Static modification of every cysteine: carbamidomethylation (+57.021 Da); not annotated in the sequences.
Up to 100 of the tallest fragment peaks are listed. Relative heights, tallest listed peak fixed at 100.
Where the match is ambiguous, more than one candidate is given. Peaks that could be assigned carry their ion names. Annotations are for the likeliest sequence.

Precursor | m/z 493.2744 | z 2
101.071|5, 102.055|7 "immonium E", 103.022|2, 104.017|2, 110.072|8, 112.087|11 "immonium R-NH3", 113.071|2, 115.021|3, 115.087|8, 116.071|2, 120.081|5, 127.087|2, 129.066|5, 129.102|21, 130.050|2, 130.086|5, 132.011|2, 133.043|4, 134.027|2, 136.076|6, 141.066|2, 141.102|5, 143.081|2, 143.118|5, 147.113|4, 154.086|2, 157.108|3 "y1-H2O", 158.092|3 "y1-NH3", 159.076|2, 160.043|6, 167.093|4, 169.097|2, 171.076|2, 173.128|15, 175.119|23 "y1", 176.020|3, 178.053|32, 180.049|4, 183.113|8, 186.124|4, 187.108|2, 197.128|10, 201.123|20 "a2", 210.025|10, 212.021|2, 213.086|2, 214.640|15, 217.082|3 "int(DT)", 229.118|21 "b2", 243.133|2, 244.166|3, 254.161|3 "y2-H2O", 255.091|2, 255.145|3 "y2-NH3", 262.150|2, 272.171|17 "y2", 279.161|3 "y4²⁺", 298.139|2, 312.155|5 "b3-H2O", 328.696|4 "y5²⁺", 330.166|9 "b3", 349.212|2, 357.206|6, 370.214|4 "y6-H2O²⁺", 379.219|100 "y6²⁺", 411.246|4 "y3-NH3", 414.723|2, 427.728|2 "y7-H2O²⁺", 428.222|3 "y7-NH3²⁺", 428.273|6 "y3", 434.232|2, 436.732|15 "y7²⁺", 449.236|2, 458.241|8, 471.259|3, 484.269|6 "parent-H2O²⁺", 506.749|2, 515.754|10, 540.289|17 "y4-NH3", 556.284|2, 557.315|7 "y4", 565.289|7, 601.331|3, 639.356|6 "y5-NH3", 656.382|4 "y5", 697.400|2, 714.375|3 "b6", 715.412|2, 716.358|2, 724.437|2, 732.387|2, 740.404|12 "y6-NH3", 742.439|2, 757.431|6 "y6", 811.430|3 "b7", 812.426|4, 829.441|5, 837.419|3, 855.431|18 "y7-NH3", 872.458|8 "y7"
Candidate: IDTVERPR
Assignment confidence: 99%
Modified residues: none; Calculated mass: 984.5352 Da; Mass error: -1.0 ppm; Observed mass: 984.534 Da; Stretches of unproven order: none

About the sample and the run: The material is from Macrostomum lignano. Sample conditions: strain: DV1; material: adhesive footprints. Proteolysis was carried out with trypsin. The instrument in this experiment was Q Exactive; ions were fragmented by HCD.